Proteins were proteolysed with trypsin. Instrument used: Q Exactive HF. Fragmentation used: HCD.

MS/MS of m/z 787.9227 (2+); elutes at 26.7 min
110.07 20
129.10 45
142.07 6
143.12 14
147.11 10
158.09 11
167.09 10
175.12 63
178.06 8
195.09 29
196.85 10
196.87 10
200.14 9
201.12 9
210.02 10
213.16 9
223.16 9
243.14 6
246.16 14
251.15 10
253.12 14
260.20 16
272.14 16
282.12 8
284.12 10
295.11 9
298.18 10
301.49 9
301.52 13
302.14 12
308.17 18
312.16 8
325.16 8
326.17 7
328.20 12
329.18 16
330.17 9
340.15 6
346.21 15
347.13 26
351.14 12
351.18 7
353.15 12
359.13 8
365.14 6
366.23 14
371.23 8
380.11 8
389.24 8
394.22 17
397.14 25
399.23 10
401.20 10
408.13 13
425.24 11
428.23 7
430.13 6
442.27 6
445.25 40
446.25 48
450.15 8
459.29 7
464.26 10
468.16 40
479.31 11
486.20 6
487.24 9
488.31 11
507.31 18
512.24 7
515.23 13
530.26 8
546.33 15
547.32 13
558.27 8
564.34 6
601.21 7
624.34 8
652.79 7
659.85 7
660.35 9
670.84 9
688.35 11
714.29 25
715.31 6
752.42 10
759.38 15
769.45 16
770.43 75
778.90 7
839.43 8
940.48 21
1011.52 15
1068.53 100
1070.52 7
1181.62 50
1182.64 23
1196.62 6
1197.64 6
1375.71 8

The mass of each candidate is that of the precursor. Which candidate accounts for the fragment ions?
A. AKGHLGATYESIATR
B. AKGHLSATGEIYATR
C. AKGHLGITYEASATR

(A)
Matched ions (b and y): 15 for A, 9 for B and 11 for C.

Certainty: 99%
Annotated peaks: imm H at 110.07; y1-NH3 at 158.09; y1 at 175.12; b2 at 200.14; internal GHL at 308.17; internal ESI-H2O at 312.16; internal ESI at 330.17; a4 at 366.23; b4 at 394.22; internal ESIA at 401.20; a5 at 479.31; b5 at 507.31; y5 at 547.32; b11(2+) at 558.27; b6 at 564.34; y12(2+) at 659.85; y12(2+) iso1 at 660.35; y13(2+) at 688.35; y7 at 839.43; y8 at 940.48; y9 at 1011.52; y10 at 1068.53; y11 at 1181.62; y13 at 1375.71